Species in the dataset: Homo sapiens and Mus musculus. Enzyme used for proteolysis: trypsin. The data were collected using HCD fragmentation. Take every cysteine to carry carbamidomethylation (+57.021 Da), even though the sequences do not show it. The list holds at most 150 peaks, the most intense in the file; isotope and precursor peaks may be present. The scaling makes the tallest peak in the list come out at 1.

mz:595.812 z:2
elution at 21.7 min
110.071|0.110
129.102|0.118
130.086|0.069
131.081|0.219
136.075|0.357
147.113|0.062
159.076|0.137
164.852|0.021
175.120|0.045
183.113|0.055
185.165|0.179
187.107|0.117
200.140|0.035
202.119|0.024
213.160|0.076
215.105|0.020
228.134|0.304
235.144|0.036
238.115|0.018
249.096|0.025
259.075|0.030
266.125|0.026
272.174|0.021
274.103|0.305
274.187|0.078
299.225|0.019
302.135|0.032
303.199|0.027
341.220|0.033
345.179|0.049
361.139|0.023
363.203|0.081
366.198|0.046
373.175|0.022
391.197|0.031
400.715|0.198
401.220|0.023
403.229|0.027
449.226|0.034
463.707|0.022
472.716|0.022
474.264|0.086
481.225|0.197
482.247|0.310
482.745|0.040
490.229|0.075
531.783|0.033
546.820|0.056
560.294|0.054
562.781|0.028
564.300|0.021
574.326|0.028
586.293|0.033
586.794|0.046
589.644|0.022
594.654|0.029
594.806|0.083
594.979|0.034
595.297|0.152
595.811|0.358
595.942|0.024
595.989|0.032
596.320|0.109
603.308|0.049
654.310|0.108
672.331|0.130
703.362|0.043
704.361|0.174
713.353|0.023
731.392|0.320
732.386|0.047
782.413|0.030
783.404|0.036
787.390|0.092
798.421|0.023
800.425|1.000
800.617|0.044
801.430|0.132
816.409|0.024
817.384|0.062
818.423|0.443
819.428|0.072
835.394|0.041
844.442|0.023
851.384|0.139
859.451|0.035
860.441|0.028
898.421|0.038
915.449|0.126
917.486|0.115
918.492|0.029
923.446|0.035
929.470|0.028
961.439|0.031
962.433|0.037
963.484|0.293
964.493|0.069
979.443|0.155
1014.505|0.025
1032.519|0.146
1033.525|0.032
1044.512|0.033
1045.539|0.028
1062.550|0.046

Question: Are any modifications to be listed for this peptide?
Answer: Nope.

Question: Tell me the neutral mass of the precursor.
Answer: 1189.609 Da. Working: subtract the proton mass 1.00728 from the m/z, then multiply by 2.

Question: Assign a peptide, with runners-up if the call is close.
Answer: AGVYPERVGDK (0.99)

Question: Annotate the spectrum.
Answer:
mz,ion
800.43,y7
595.81,prec²⁺
136.08,Y immonium
482.25,y8²⁺
228.13,b3
963.48,y8
400.72,y7²⁺
801.43,y7 iso1
129.10,y1-H2O
363.20,a4
964.49,y8 iso1
130.09,y1-NH3
147.11,y1
560.29,y10²⁺
1062.55,y9
586.79,prec-H2O²⁺
703.36,y6
482.75,y8²⁺ iso1
783.40,y7-NH3
200.14,a3
1044.51,b10
531.78,y9²⁺
302.14,y3-NH3
391.20,b4
782.41,y7-H2O
574.33,y5
1045.54,y9-NH3
929.47,b9
401.22,y7²⁺ iso1

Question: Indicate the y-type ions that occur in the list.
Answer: y1, y5, y6, y7, y8, y9 and y10.

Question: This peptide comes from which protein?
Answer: Dynamin-1 (DNM1, Q05193, Homo sapiens), residues 623 to 633; the same sequence is also encoded elsewhere (other genes: 1).

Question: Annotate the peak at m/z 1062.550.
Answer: m/z 1062.550 corresponds to y9, i.e. the last 9 residues (VYPERVGDK), charge 1+.